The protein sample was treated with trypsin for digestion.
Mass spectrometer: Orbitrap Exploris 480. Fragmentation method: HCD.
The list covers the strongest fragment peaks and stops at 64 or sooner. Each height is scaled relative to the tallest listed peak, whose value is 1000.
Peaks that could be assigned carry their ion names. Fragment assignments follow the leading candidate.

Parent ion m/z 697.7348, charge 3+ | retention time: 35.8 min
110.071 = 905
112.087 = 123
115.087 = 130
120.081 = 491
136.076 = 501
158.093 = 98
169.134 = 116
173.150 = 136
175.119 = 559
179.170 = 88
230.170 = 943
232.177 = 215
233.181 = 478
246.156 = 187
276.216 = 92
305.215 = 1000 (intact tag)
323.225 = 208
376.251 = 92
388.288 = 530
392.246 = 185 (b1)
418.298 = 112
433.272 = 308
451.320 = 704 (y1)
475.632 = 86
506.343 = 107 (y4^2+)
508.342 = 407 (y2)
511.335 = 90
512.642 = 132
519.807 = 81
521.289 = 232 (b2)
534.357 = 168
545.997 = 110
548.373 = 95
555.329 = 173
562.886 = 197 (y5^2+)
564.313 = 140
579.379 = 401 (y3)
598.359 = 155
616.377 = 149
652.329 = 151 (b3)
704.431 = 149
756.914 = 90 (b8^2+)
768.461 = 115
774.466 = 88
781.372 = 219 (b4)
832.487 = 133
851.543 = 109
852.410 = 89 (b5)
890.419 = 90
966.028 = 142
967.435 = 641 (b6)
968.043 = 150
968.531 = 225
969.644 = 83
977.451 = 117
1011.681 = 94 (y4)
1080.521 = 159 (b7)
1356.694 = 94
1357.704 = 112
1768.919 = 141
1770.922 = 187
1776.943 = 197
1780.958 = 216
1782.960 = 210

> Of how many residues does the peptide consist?
Its length is 11 residues.

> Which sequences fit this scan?
[+304.2071]-SEMEADIK[+304.2071]AGK[+304.2071] 0.99

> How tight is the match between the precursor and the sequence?
Calc. m/z 697.7361, error -1.8 ppm.